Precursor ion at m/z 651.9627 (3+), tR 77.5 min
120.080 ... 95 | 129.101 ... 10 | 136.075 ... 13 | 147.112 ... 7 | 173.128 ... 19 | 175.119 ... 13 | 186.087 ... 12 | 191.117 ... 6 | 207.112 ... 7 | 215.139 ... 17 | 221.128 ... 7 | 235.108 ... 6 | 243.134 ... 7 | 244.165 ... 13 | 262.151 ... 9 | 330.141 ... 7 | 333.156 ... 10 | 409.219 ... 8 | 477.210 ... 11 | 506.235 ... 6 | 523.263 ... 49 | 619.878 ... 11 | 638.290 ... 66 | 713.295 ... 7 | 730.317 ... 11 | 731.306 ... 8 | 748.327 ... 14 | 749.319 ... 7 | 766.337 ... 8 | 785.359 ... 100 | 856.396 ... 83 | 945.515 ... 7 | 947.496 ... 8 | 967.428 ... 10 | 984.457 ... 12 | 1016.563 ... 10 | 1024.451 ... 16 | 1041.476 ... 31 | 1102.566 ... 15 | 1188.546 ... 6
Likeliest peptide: FSNQSTTFGQAFDNFSR - very high, 99%
Theoretical neutral mass: 1952.8653 Da; Precursor error: +0.5 ppm; Matched intensity: 76%; Cleavages seen: 12 of 16; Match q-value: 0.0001; Residues the ladder does not order: F1-S2, N3-Q4, S5-T7
Fragment matches: 785.359 = y6; 120.080 = immonium F; 856.396 = y7; 638.290 = y5; 523.263 = y4; 1041.476 = y9; 1024.451 = y9-17; 748.327 = b7-18; 175.119 = y1; 984.457 = y8; 186.087 = internal-GQ; 477.210 = b4; 967.428 = y8-17; 333.156 = internal-FGQ; 262.151 = y2; 766.337 = b7; 409.219 = y3; 207.112 = a2; 330.141 = internal-SNQ; 506.235 = y4-17; 1188.546 = y10; 235.108 = b2

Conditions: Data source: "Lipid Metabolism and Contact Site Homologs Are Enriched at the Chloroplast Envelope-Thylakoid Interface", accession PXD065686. The sample derives from Lathyrus oleraceus. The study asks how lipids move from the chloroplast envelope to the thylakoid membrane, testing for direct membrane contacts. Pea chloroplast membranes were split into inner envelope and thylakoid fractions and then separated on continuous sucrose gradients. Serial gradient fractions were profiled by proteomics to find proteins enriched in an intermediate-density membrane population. Recorded for this sample: material: chloroplast membrane fraction; extract: sucrose gradient membrane fraction, in-gel tryptic digest. Protease for the digest: trypsin. These spectra were measured on Orbitrap Eclipse.